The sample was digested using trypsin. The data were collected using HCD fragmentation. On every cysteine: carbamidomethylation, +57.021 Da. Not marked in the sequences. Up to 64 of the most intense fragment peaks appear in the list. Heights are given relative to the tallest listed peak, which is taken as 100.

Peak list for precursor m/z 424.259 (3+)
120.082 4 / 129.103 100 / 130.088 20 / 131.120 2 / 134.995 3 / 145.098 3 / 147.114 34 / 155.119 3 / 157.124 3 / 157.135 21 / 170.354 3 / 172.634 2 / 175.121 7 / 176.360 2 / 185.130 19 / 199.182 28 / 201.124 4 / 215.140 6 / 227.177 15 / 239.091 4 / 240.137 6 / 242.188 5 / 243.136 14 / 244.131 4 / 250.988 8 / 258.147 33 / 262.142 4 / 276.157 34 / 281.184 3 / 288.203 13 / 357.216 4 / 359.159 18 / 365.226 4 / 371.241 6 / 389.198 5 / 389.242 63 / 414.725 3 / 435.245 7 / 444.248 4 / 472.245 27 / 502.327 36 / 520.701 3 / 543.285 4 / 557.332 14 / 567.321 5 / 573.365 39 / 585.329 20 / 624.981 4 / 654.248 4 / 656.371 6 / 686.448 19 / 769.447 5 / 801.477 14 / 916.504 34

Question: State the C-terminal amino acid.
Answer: K (lysine).

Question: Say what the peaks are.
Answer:
  147.114 y1 +K
  276.157 y2 +E
  389.242 y3 +L
  502.327 y4 +I
  573.365 y5 +A
  686.448 y6 +L
  801.477 y7 +N(deam)
  916.504 y8 +D
  227.177 b2 +IL
  585.329 b5 +KDN(deam)
  769.447 b7 +LA
  129.103 y1-H2O
  130.088 y1-NH3
  258.147 y2-H2O
  567.321 b5-H2O
  199.182 a2
  557.332 a5
  157.135 int(LA-CO)
  185.130 int(LA)
  215.140 int(LE-CO)
  242.188 int(LK)
  243.136 int(LE)
  244.131 int(KD)
  357.216 int(LKD)
  359.159 int(KDN(deam))
  472.245 int(LKDN(deam))

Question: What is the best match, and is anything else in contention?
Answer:
1. ILKDN(deam)LAILEK (very strong)

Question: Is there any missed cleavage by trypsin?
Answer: It contains 1, located after K3.

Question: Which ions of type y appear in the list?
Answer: y1, y2, y3, y4, y5, y6, y7 and y8.

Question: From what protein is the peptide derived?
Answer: Calcium-binding protein 39-like (CAB39L, Q9H9S4), residues 20 to 30.

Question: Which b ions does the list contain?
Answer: b2, b5 and b7.